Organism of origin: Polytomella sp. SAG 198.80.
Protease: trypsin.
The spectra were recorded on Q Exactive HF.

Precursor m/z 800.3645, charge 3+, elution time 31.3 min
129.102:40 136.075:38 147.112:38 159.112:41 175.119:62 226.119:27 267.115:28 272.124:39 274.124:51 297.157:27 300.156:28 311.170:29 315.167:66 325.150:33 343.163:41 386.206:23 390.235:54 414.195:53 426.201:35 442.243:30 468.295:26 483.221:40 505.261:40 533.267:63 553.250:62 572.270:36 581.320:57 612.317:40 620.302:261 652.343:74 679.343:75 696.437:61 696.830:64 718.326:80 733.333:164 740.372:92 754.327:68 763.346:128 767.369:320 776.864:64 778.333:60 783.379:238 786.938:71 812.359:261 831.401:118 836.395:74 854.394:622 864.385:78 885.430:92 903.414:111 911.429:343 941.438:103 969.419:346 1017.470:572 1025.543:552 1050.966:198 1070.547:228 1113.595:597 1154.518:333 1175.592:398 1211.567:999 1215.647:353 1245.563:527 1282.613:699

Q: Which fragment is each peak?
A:
- y1 +R, 175.119
- y4 +TQE, 533.267
- y5 +S, 620.302
- y6 +F, 767.369
- y7 +S, 854.394
- y8 +D, 969.419
- y10 +GQ, 1154.518
- y16++, 941.438
- b3 +ADL, 300.156
- b9, 1017.470
- b11 +VE, 1245.563
- y7-H2O, 836.395
- b8-NH3, 885.430

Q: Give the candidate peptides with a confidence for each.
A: ADLSMLRDDVEGQDSFSTQER (0.99)

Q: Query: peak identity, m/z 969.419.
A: The peak at m/z 969.419 is assigned to y8, which represents the last 8 residues (DSFSTQER), charge 1+.